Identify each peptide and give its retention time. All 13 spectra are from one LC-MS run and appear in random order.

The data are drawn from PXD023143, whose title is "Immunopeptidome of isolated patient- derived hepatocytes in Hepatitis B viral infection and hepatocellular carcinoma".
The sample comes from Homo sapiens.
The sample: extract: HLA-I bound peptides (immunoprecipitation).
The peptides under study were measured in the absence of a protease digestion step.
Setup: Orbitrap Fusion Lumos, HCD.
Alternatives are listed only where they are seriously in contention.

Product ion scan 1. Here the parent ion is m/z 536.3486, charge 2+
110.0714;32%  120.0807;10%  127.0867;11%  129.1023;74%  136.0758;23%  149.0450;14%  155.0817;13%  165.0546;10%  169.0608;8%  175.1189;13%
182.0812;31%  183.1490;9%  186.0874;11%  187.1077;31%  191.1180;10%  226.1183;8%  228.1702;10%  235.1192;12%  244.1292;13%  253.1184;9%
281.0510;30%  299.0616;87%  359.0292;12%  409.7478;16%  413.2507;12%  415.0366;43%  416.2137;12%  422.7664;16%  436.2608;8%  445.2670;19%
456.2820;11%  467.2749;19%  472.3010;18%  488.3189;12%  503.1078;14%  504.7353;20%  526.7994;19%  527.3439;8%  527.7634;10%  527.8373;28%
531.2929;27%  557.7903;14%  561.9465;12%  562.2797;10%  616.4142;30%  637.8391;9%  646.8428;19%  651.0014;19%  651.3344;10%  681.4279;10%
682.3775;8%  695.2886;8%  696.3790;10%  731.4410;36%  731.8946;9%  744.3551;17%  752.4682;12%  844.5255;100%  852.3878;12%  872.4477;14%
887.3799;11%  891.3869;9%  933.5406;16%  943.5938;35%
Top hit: KVIDKTLVR (confidence 0.99)
Annotation: y1 = 175.1189, b2 = 228.1702, y7²⁺ = 422.7664, b4 = 456.2820, y8²⁺ = 472.3010, y4 = 488.3189, prec-H2O²⁺ = 527.3439, prec-NH3²⁺ = 527.8373, y5 = 616.4142, y6 = 731.4410, y7 = 844.5255, y8 = 943.5938
tR = 32.2 min

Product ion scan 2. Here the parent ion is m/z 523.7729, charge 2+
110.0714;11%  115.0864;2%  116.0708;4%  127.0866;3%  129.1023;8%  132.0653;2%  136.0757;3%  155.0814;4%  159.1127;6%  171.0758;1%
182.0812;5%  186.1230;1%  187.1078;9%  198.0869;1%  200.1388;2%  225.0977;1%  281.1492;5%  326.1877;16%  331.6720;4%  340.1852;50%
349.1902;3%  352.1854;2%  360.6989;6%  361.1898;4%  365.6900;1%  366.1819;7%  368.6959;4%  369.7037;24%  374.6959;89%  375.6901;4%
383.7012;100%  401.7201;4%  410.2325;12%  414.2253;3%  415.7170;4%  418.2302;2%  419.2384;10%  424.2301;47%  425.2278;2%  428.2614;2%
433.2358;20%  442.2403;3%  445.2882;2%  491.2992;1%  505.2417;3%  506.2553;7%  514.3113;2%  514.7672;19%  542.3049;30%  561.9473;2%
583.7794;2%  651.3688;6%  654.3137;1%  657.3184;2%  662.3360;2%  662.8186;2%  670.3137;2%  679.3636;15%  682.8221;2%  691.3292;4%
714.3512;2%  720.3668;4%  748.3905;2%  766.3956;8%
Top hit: RAVTNHSVY (confidence 0.98)
Annotation: imm. H = 110.0714, imm. Y = 136.0757, int. SV-CO = 159.1127, y1 = 182.0812, int. SV = 187.1078, int. HS = 225.0977, y2 = 281.1492, b6-NH3²⁺ = 331.6720, b6²⁺ = 340.1852, b7-H2O²⁺ = 374.6959, b7²⁺ = 383.7012, b8-H2O²⁺ = 424.2301, b4 = 428.2614, b8²⁺ = 433.2358, y4 = 505.2417, a5 = 514.3113, prec-H2O²⁺ = 514.7672, b5 = 542.3049, a6 = 651.3688, b6-NH3 = 662.3360, b6 = 679.3636, b7-H2O = 748.3905, b7 = 766.3956
tR = 28.4 min

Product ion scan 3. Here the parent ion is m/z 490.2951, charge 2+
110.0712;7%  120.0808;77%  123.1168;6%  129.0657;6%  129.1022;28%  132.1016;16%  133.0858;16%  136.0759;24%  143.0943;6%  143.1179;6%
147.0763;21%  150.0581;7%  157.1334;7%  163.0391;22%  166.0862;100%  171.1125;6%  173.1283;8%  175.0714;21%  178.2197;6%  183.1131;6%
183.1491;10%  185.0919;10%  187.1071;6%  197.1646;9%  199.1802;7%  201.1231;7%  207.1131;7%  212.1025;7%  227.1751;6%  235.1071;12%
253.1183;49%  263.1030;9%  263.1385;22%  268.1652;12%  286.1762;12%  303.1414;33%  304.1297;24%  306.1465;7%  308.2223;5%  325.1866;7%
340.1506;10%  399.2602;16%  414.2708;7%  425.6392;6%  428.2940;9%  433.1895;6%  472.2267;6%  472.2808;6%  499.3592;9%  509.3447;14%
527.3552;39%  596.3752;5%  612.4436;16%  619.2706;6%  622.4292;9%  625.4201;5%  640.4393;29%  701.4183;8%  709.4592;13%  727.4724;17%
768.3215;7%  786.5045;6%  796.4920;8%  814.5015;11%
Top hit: KIATLISSF (confidence 0.99)
Annotation: imm. F = 120.0808, int. SS-CO = 147.0763, y1 = 166.0862, int. IS-CO = 173.1283, int. SS = 175.0714, int. IS-H2O = 183.1131, int. LI-CO = 199.1802, int. IS = 201.1231, int. LI = 227.1751, y2-H2O = 235.1071, y2 = 253.1183, int. IAT-H2O = 268.1652, int. IAT = 286.1762, y3 = 340.1506, int. IATL = 399.2602, b4 = 414.2708, a5 = 499.3592, b5-H2O = 509.3447, b5 = 527.3552, a6 = 612.4436, b6-H2O = 622.4292, b6 = 640.4393, b7-H2O = 709.4592, b7 = 727.4724, a8 = 786.5045, b8-H2O = 796.4920, b8 = 814.5015
tR = 76.9 min

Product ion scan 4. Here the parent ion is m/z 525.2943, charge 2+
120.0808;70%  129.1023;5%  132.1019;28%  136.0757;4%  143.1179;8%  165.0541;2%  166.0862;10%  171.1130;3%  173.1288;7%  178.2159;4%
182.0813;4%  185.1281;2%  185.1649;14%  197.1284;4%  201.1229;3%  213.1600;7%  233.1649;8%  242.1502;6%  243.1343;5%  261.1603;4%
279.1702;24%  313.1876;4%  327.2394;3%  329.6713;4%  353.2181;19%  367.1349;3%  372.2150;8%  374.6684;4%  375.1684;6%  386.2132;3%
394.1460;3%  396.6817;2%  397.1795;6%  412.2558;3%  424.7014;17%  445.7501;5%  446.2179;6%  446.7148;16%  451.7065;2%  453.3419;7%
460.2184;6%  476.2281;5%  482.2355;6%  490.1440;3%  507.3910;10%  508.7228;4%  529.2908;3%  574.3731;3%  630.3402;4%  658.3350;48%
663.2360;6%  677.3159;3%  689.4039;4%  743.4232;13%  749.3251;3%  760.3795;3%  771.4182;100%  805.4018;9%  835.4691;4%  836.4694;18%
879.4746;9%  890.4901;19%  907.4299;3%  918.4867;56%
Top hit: GLARMELFL (confidence 0.99)
Annotation: imm. F = 120.0808, y1 = 132.1019, a2 = 143.1179, b2 = 171.1130, int. LA = 185.1281, b3 = 242.1502, int. EL = 243.1343, y2-H2O = 261.1603, y2 = 279.1702, b6²⁺ = 329.6713, b7²⁺ = 386.2132, b5 = 529.2908, a6 = 630.3402, b6 = 658.3350, a7 = 743.4232, b7 = 771.4182, y7 = 879.4746, a8 = 890.4901, b8 = 918.4867
tR = 88.4 min

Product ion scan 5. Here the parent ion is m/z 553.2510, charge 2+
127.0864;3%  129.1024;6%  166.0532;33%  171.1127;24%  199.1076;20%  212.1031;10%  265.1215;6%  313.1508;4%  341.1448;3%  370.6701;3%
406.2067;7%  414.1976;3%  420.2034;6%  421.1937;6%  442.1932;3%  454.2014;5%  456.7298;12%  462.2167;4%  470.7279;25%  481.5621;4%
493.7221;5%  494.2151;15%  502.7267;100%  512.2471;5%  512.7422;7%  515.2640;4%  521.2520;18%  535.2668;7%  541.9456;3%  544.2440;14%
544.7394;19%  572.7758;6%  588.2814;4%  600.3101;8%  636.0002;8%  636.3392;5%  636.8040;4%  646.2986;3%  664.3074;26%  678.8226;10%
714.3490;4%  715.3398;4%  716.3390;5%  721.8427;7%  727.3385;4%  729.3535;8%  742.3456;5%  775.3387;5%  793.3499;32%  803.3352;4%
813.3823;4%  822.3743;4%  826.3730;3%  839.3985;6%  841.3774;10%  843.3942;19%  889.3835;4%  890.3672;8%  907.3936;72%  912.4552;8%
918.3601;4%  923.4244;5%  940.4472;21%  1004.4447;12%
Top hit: TPNEERNVM[Oxidation] (confidence 0.99)
Annotation: y1 = 166.0532, a2 = 171.1127, b2 = 199.1076, int. PN = 212.1031, y2 = 265.1215, b3 = 313.1508, int. PNE = 341.1448, a4 = 414.1976, b7²⁺ = 421.1937, b4 = 442.1932, y7²⁺ = 454.2014, b8-NH3²⁺ = 462.2167, b8²⁺ = 470.7279, y8-H2O²⁺ = 493.7221, y8-NH3²⁺ = 494.2151, y8²⁺ = 502.7267, prec-CH4SO²⁺ = 521.2520, y4 = 535.2668, prec-H2O²⁺ = 544.2440, prec-NH3²⁺ = 544.7394, y5-CH4SO = 600.3101, y5-H2O = 646.2986, y5 = 664.3074, b6 = 727.3385, y6-CH4SO = 729.3535, y6-H2O = 775.3387, y6 = 793.3499, a7 = 813.3823, b7 = 841.3774, y7-CH4SO = 843.3942, y7-H2O = 889.3835, y7-NH3 = 890.3672, y7 = 907.3936, a8 = 912.4552, b8-NH3 = 923.4244, b8 = 940.4472, y8 = 1004.4447
tR = 24.2 min

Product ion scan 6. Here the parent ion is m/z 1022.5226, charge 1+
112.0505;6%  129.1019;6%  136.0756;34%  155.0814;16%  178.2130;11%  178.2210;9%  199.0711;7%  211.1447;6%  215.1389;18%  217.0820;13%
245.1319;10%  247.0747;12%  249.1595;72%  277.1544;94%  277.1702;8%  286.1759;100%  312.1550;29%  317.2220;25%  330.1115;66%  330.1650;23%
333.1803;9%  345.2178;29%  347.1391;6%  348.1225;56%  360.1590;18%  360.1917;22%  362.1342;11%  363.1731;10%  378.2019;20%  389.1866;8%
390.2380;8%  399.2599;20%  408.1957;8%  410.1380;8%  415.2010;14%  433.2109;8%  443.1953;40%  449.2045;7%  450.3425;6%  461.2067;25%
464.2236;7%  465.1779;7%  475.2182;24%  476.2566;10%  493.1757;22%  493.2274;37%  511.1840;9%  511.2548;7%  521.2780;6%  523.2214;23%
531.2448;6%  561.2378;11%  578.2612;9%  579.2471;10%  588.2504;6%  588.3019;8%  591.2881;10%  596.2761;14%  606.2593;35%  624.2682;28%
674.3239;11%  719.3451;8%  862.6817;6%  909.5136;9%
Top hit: YIMDTLPGL (confidence 0.99)
Annotation: imm. Y = 136.0756, a2 = 249.1595, b2 = 277.1544, y3 = 286.1759, int. DTL-H2O = 312.1550, int. MDT-H2O = 330.1115, int. DTL = 330.1650, int. MDT = 348.1225, int. IMD = 360.1590, y4 = 399.2599, b3 = 408.1957, int. IMDT = 461.2067, b4 = 523.2214, a5 = 596.2761, b5-H2O = 606.2593, b5 = 624.2682, b6-H2O = 719.3451
tR = 93.4 min

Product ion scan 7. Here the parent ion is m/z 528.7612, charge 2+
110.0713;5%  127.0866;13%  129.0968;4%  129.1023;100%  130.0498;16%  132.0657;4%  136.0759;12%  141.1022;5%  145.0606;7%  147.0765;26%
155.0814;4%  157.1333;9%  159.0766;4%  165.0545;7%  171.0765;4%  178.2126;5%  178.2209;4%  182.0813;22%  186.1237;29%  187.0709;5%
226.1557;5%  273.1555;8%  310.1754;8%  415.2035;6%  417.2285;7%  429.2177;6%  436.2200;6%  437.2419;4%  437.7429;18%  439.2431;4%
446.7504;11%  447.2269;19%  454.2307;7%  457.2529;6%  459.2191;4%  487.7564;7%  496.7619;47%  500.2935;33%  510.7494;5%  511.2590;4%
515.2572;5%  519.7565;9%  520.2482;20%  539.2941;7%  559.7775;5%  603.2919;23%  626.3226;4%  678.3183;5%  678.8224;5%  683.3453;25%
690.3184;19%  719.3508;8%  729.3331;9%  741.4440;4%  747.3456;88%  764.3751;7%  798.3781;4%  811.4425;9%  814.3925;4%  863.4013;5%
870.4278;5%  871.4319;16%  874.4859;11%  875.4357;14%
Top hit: RIM[Oxidation]GESGKY (confidence 0.99)
Annotation: imm. Y = 136.0759, y1 = 182.0813, int. SGK = 273.1555, y2 = 310.1754, b3 = 417.2285, b8-H2O²⁺ = 429.2177, y4-H2O = 436.2200, y4 = 454.2307, prec-CH4SO²⁺ = 496.7619, prec-H2O²⁺ = 519.7565, prec-NH3²⁺ = 520.2482, b5-CH4SO = 539.2941, b5 = 603.2919, b6-CH4SO = 626.3226, b7-CH4SO = 683.3453, b6 = 690.3184, a7 = 719.3508, b7-H2O = 729.3331, b7 = 747.3456, b8-CH4SO = 811.4425, b8 = 875.4357
tR = 25.8 min

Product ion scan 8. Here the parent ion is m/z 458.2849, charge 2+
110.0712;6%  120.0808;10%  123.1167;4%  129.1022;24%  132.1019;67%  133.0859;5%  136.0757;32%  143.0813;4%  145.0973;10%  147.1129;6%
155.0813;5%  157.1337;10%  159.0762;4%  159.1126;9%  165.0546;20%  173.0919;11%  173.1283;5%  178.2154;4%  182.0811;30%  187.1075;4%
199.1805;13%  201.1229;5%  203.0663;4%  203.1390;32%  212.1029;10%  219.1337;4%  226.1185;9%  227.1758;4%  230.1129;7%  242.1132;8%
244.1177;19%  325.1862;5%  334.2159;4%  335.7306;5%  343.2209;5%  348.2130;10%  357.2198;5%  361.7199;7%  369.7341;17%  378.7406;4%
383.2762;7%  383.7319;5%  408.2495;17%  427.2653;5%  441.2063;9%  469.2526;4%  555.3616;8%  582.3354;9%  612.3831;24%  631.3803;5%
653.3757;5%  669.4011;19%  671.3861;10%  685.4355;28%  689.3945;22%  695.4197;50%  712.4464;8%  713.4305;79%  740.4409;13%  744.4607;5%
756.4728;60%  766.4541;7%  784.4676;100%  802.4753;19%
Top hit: ILRTAGTAL (confidence 0.99)
Annotation: y1 = 132.1019, int. TA-CO = 145.0973, int. TA-H2O = 155.0813, int. GT = 159.0762, int. TA = 173.0919, a2 = 199.1805, y2 = 203.1390, int. TAG-H2O = 212.1029, b2 = 227.1758, int. TAG = 230.1129, b7-H2O²⁺ = 348.2130, b7²⁺ = 357.2198, b3 = 383.2762, b8-H2O²⁺ = 383.7319, b5 = 555.3616, b6 = 612.3831, y7-H2O = 671.3861, a7 = 685.4355, y7 = 689.3945, b7-H2O = 695.4197, b7 = 713.4305, a8 = 756.4728, b8-H2O = 766.4541, b8 = 784.4676, y8 = 802.4753
tR = 49.3 min

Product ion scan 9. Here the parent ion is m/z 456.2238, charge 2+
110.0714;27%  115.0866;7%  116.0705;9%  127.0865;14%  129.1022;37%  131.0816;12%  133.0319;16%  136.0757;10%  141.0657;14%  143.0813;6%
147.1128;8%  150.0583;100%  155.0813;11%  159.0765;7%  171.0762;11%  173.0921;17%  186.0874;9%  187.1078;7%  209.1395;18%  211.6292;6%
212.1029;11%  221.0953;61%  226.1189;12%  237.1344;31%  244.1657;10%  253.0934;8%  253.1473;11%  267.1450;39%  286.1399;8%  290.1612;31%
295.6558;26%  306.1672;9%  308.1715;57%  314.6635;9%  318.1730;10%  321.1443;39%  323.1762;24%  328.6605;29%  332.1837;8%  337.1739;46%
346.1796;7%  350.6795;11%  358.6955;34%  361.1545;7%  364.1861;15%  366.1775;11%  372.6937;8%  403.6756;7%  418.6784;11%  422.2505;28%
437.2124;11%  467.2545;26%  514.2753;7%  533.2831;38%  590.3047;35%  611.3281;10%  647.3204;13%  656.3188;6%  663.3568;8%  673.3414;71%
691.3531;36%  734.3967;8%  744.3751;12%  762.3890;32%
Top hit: HVAPQGTAM (confidence 0.99)
Annotation: imm. H = 110.0714, int. GT-CO = 131.0816, int. GT-H2O = 141.0657, y1 = 150.0583, int. TA-H2O = 155.0813, int. GT = 159.0765, int. TA = 173.0921, int. QG = 186.0874, a2 = 209.1395, y2 = 221.0953, int. PQ = 226.1189, b2 = 237.1344, b5²⁺ = 267.1450, b3-H2O = 290.1612, b6²⁺ = 295.6558, b3 = 308.1715, b7-H2O²⁺ = 337.1739, b7²⁺ = 346.1796, y4-H2O = 361.1545, b8-H2O²⁺ = 372.6937, b5 = 533.2831, b6 = 590.3047, a7 = 663.3568, b7-H2O = 673.3414, b7 = 691.3531, a8 = 734.3967, b8-H2O = 744.3751, b8 = 762.3890
tR = 32.6 min

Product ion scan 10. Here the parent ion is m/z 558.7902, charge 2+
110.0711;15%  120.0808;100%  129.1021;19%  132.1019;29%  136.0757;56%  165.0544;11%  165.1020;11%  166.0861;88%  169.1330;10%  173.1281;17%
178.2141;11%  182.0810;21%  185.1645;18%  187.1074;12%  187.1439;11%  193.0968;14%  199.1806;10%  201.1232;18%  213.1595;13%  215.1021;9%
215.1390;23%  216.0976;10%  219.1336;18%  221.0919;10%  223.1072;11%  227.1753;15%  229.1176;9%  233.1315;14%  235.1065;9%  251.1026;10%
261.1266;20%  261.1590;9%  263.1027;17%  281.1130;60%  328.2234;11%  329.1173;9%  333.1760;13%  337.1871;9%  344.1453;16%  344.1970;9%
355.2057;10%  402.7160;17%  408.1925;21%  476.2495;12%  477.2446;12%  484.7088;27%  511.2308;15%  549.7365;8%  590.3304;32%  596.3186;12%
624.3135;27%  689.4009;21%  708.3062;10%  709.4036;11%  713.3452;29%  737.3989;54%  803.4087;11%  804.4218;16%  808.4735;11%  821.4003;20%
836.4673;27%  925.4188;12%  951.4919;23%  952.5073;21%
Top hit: FPEHLLVDF (confidence 0.98)
Annotation: imm. H = 110.0711, imm. F = 120.0808, y1 = 166.0861, y2-H2O = 263.1027, y2 = 281.1130, b8²⁺ = 476.2495, int. PEHL = 477.2446, b4 = 511.2308, int. PEHLL = 590.3304, a5 = 596.3186, b5 = 624.3135, int. PEHLLV = 689.4009, a6 = 709.4036, b6 = 737.3989, a7 = 808.4735, b7 = 836.4673, b8 = 951.4919
tR = 88.3 min

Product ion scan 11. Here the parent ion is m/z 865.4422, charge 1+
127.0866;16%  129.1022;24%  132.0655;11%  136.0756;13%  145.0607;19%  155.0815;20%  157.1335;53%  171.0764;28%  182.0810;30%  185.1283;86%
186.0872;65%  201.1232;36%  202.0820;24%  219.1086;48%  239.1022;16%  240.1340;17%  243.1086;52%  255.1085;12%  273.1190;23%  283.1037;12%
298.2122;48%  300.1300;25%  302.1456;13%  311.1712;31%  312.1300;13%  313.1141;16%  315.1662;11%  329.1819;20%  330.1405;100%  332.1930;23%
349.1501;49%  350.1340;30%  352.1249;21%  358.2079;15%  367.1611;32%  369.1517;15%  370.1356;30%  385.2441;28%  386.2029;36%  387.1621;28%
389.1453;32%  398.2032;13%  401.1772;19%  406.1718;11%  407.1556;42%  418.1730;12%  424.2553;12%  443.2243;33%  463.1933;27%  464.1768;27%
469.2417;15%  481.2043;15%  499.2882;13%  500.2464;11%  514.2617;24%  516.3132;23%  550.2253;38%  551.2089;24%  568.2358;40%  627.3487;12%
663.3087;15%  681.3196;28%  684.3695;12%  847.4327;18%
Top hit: AIISGGQGY (confidence 0.99)
Annotation: imm. Y = 136.0756, a2 = 157.1335, y1 = 182.0810, b2 = 185.1283, int. SGG = 202.0820, y2 = 239.1022, int. GGQ = 243.1086, b3 = 298.2122, int. GGQG = 300.1300, int. ISGG = 315.1662, int. SGGQ = 330.1405, y3-H2O = 349.1501, y3 = 367.1611, b4 = 385.2441, y4-H2O = 406.1718, y4-NH3 = 407.1556, b5-H2O = 424.2553, y5-NH3 = 464.1768, y5 = 481.2043, b6 = 499.2882, y6-H2O = 550.2253, y6-NH3 = 551.2089, y6 = 568.2358, b7 = 627.3487, y7-H2O = 663.3087, y7 = 681.3196, b8 = 684.3695, prec-H2O = 847.4327
tR = 53.7 min

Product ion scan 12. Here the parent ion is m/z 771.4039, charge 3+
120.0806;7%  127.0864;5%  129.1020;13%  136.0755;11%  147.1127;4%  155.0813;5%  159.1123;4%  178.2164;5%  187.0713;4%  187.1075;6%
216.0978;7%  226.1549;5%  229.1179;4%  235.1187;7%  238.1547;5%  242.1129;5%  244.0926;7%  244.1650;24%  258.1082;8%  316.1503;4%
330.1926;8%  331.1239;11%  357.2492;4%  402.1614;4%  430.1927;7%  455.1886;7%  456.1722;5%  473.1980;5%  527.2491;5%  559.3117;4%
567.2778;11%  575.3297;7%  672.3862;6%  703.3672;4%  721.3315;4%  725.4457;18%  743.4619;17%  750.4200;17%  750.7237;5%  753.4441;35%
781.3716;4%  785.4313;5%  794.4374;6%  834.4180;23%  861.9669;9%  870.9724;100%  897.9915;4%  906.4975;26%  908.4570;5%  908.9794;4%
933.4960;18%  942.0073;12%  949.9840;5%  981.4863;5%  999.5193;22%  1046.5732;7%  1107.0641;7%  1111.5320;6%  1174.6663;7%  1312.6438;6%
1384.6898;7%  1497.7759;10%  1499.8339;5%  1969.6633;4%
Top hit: VSQDAAPGSPLDKLVSSTSDLPK (confidence 0.99)
Annotation: int. PG-CO = 127.0864, y1-H2O = 129.1020, y1 = 147.1127, int. PG = 155.0813, a2 = 159.1123, int. DA = 187.0713, b2 = 187.1075, int. SQ = 216.0978, y2-H2O = 226.1549, int. LD = 229.1179, int. PGS = 242.1129, int. QD = 244.0926, y2 = 244.1650, int. DAA = 258.1082, int. SDL = 316.1503, int. SQD = 331.1239, y3 = 357.2492, int. SQDA = 402.1614, b4 = 430.1927, y5 = 559.3117, int. PGSPLD = 567.2778, y14²⁺ = 750.4200, y8 = 834.4180, y17-H2O²⁺ = 861.9669, y17²⁺ = 870.9724, y18²⁺ = 906.4975, y9 = 933.4960, y19²⁺ = 942.0073, y20²⁺ = 999.5193, y10 = 1046.5732, y22²⁺ = 1107.0641, y11 = 1174.6663, y14 = 1499.8339
tR = 75.2 min

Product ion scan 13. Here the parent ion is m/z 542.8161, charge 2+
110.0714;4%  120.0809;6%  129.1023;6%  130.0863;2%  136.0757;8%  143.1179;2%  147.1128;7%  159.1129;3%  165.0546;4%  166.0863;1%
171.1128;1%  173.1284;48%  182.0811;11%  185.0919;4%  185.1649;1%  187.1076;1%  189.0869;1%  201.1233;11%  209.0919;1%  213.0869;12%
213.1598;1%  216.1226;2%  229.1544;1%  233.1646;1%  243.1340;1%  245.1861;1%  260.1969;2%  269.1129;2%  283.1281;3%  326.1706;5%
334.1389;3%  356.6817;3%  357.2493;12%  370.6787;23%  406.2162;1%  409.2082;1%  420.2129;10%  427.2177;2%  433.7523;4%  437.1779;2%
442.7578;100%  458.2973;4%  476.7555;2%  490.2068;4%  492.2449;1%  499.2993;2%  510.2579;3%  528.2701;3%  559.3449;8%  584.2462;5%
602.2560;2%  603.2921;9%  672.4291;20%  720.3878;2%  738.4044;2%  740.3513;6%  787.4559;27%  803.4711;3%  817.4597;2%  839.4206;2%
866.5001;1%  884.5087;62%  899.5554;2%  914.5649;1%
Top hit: SLPDLTTPLK (confidence 0.99)
Annotation: y1-H2O = 129.1023, y1-NH3 = 130.0863, y1 = 147.1128, a2 = 173.1284, int. PD-CO = 185.0919, b2 = 201.1233, int. PD = 213.0869, y2 = 260.1969, int. LPD = 326.1706, y3 = 357.2493, int. PDLT = 427.2177, y8-H2O²⁺ = 433.7523, y8²⁺ = 442.7578, y4 = 458.2973, y9²⁺ = 499.2993, int. PDLTT = 528.2701, y5 = 559.3449, y6 = 672.4291, y7 = 787.4559, y8-H2O = 866.5001, y8 = 884.5087
Likely interfering peptide: RMSDLHVLL, charge 2, m/z 542.30; its peaks: y2 = 245.1861, b4 = 490.2068, b5 = 603.2921, b6 = 740.3513, b7 = 839.4206
tR = 68.2 min